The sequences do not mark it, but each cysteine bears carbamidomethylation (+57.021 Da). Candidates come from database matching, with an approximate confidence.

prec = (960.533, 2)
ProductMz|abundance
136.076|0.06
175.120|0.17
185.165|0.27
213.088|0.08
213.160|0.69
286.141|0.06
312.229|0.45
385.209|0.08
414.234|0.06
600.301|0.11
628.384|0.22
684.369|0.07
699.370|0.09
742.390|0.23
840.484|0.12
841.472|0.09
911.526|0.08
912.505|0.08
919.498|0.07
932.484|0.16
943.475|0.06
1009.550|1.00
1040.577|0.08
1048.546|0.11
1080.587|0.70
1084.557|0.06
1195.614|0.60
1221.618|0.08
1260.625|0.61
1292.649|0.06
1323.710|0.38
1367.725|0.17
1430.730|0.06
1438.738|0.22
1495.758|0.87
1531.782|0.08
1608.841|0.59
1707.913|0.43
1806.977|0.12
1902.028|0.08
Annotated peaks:
136.076 → Imm-Y
175.120 → y1
185.165 → a2
213.160 → b2
286.141 → int LGD
312.229 → b3
385.209 → int VLGD
414.234 → int LGDK
742.390 → y6
840.484 → b8
911.526 → b9
912.505 → y8
1009.550 → y9
1080.587 → y10
1195.614 → y11
1323.710 → y12
1438.738 → y13
1495.758 → y14
1608.841 → y15
1707.913 → y16
1806.977 → y17
Call: IVVLGDKDAPAVGYAIYR
Assignment confidence: 99%
PTMs: none; Share of listed intensity explained: 76%; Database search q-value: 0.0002; Protein's organism: Streptomyces rimosus; Measured neutral mass: 1919.051 Da

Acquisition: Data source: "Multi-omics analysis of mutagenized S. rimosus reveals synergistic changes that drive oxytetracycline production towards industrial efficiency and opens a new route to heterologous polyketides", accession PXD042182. Species: Streptomyces rimosus subsp. rimosus. Sample details: material: cells. The protease used was trypsin. Spectrometer: Q Exactive HF. The peak lists were processed by MaxQuant, which moves fragments of known charge to their 1+ m/z.